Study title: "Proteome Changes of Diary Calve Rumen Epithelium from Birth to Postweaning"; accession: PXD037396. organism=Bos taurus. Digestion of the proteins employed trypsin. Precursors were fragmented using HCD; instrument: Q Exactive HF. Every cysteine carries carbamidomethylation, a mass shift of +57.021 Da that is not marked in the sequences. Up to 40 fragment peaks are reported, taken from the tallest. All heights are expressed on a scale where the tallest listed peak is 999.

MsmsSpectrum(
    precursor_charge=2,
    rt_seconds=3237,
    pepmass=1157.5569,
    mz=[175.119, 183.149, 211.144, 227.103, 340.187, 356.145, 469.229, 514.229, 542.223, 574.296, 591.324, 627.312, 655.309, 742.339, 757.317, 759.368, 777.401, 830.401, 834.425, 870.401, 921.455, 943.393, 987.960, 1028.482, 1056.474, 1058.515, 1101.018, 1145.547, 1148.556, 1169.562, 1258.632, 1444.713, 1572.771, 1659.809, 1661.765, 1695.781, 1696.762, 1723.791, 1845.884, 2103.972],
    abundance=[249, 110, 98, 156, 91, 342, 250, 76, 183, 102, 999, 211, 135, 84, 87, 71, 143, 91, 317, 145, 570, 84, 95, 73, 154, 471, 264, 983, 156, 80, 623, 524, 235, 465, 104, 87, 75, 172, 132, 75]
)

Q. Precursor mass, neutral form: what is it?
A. By the relation M = (m/z − 1.00728) × 2, M is 2313.099 Da.

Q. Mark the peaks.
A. 175.119 = y1; 183.149 = a2; 211.144 = b2; 227.103 = internal PE; 340.187 = b3; 356.145 = internal PEE; 469.229 = b4; 542.223 = internal PEEW; 574.296 = y5-17; 591.324 = y5; 627.312 = a5; 655.309 = b5; 742.339 = b6; 757.317 = internal PEEWSQ; 777.401 = y6; 830.401 = y14^2; 834.425 = y7; 870.401 = b7; 921.455 = y8; 987.960 = y16^2; 1028.482 = a8; 1056.474 = b8; 1058.515 = y9; 1101.018 = y18^2; 1145.547 = y10; 1148.556 = prec-18^2; 1169.562 = b9; 1258.632 = y11; 1444.713 = y12; 1572.771 = y13; 1659.809 = y14; 1695.781 = a14; 1723.791 = b14; 1845.884 = y15; 2103.972 = y17

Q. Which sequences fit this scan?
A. LPEEWSQWLSHSGWPGYVR
How sure: almost certain, 99%

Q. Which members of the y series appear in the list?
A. y1, y5, y6, y7, y8, y9, y10, y11, y12, y13, y14, y15, y16, y17 and y18.

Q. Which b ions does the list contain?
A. b2, b3, b4, b5, b6, b7, b8, b9 and b14.

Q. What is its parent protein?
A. Heat shock protein beta-1 (HSPB1, Q3T149), residues 39 to 57.